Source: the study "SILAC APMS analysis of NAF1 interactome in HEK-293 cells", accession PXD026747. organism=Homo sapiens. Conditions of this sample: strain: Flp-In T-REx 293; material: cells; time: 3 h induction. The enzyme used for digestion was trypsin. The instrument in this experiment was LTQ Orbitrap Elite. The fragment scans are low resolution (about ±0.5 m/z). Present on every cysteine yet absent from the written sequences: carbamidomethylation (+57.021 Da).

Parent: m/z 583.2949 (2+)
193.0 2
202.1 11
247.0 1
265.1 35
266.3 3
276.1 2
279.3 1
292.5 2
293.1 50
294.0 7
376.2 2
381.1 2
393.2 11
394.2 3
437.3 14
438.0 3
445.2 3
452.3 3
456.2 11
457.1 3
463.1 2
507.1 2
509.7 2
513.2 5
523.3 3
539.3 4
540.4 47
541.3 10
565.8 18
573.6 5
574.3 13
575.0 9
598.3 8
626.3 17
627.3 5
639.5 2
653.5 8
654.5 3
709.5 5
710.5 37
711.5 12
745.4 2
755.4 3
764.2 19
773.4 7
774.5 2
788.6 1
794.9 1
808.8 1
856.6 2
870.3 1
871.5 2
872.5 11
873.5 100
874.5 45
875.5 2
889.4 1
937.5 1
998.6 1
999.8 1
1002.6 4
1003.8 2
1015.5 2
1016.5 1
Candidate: YEYGIFNQK(+4) - 99%
Modified residues: a SILAC label on K9 | Calculated monoisotopic mass: 1164.5753 Da | Mass error: -0.1 ppm | Intensity explained: 77% | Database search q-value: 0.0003 | Protein: Glycogen phosphorylase, liver form (PYGL, P06737) | Position in protein: 162-170 | Species: Homo sapiens | Neutral mass: 1164.575 Da
Fragment matches: 265.1: a2, 293.1: b2, 393.2: y3, 394.2: y3 M+1, 437.3: y7^2+, 456.2: b3, 457.1: b3 M+1, 513.2: b4, 523.3: y4-17, 540.4: y4, 541.3: y4 M+1, 574.3: parent-18^2+, 598.3: a5, 626.3: b5, 627.3: b5 M+1, 653.5: y5, 654.5: y5 M+1, 710.5: y6, 711.5: y6 M+1, 745.4: a6, 755.4: b6-18, 773.4: b6, 774.5: b6 M+1, 873.5: y7, 874.5: y7 M+1, 1002.6: y8, 1003.8: y8 M+1, 1015.5: b8, 1016.5: b8 M+1